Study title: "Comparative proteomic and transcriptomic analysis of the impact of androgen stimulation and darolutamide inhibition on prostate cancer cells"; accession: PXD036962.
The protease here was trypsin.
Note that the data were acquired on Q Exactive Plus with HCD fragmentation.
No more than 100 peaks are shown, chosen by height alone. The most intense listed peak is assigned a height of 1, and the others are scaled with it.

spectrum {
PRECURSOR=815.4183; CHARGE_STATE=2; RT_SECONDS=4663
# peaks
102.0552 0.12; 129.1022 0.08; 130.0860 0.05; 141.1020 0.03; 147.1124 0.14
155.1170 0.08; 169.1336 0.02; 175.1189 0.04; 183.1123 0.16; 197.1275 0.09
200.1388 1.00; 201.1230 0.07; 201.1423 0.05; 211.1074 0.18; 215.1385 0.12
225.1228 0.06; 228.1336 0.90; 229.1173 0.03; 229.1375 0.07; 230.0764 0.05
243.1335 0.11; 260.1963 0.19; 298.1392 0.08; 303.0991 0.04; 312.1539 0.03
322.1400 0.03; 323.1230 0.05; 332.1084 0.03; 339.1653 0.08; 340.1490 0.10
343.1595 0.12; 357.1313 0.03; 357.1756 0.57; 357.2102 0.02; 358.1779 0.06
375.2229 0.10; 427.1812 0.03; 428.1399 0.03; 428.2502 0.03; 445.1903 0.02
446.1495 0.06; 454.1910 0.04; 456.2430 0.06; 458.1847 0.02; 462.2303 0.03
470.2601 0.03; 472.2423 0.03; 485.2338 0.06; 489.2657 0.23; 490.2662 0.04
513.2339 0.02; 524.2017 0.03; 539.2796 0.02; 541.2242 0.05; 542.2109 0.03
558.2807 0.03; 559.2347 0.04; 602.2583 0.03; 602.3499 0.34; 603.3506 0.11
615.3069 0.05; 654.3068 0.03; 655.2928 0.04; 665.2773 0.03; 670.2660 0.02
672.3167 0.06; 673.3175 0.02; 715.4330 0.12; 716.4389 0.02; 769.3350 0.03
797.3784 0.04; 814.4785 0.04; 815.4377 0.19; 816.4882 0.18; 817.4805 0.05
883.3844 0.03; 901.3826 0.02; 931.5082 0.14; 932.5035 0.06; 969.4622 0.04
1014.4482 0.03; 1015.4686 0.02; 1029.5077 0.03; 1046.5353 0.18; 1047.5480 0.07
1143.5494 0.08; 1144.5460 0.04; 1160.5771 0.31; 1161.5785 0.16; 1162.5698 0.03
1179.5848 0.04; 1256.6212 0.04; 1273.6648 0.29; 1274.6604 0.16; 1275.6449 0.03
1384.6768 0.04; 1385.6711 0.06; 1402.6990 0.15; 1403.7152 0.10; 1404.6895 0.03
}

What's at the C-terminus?
Lysine, symbol K.

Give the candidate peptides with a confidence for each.
NLELNDDTILNDIK (confidence 99%)

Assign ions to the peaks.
[(147.1124, "y1"), (260.1963, "y2"), (375.2229, "y3"), (489.2657, "y4"), (602.3499, "y5"), (715.4330, "y6"), (931.5082, "y8"), (1046.5353, "y9"), (1160.5771, "y10"), (1273.6648, "y11"), (1402.6990, "y12"), (228.1336, "b2"), (357.1756, "b3"), (470.2601, "b4"), (129.1022, "y1-H2O"), (130.0860, "y1-NH3"), (357.2102, "y3-H2O"), (472.2423, "y4-NH3"), (1029.5077, "y9-NH3"), (1143.5494, "y10-NH3"), (1385.6711, "y12-NH3"), (211.1074, "b2-NH3"), (339.1653, "b3-H2O"), (340.1490, "b3-NH3"), (200.1388, "a2"), (197.1275, "internal TI-H2O"), (201.1230, "internal DI-CO"), (215.1385, "internal TI"), (225.1228, "internal LE-H2O"), (229.1173, "internal DI"), (230.0764, "internal ND"), (243.1335, "internal LE"), (332.1084, "internal DDT"), (343.1595, "internal LND"), (445.1903, "internal DDTI"), (446.1495, "internal NDDT"), (456.2430, "internal ILND"), (458.1847, "internal LNDD"), (102.0552, "E immonium"), (201.1423, "a2 13C"), (229.1375, "b2 13C"), (358.1779, "b3 13C"), (490.2662, "y4 13C"), (603.3506, "y5 13C"), (716.4389, "y6 13C"), (932.5035, "y8 13C"), (1047.5480, "y9 13C"), (1144.5460, "y10-NH3 13C"), (1161.5785, "y10 13C"), (1274.6604, "y11 13C")]

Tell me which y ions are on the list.
y1, y2, y3, y4, y5, y6, y8, y9, y10, y11 and y12.

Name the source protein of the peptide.
Tetratricopeptide repeat protein 27 (TTC27, Q6P3X3), residues 314 to 327.

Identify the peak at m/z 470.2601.
The peak at m/z 470.2601 is b4: the first 4 residues (NLEL), charge 1+.